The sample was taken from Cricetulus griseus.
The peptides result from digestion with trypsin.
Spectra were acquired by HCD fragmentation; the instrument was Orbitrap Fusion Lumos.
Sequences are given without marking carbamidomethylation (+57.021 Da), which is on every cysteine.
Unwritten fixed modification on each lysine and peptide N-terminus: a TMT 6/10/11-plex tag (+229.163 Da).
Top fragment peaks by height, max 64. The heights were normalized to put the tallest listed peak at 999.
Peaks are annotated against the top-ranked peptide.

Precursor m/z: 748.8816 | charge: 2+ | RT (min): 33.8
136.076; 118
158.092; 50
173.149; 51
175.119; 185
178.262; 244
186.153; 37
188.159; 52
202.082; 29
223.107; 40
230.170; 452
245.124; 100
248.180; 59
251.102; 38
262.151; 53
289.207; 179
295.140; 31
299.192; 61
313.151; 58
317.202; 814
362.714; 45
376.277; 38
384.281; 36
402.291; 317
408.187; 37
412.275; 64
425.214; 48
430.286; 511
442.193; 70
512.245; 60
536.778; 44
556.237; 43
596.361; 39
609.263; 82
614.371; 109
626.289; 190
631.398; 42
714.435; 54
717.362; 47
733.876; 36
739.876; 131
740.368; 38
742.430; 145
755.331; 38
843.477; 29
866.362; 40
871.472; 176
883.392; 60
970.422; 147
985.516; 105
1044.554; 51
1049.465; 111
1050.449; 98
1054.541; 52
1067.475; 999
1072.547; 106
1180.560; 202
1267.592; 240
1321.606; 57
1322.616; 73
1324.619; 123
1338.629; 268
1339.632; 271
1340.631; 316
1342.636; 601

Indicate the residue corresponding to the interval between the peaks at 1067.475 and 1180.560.
The residue matching the gap of 113.085 is leucine or isoleucine (L/I), residue mass 113.084.

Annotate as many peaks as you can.
  136.076 Imm-Y
  158.092 y1-NH3
  175.119 y1
  202.082 internal-NS
  223.107 internal-SY-CO
  230.170 cleaved tag
  245.124 y2-NH3
  251.102 internal-SY
  262.151 y2
  289.207 a1
  295.140 internal-PSQ-H2O
  313.151 internal-PSQ
  317.202 b1
  402.291 a2
  408.187 y3-NH3
  412.275 b2-H2O
  425.214 y3
  430.286 b2
  442.193 internal-PSQE
  512.245 y4
  556.237 internal-PSQEN
  596.361 b4-H2O
  609.263 y5-NH3
  614.371 b4
  626.289 y5
  714.435 a5
  739.876 p-H2O^2
  740.368 p-NH3^2
  742.430 b5
  755.331 y6
  843.477 a6
  866.362 y7-NH3
  871.472 b6
  883.392 y7
  970.422 y8
  985.516 b7
  1044.554 a8
  1049.465 y9-H2O
  1050.449 y9-NH3
  1054.541 b8-H2O
  1067.475 y9
  1072.547 b8
  1180.560 y10

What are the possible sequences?
SLPSQENSYSR (99%)

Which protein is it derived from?
Pre-mRNA-splicing factor CWC22 homolog (Cwc22, A0A8C2MGD7), residues 787 to 797 (shared; other genes: 1).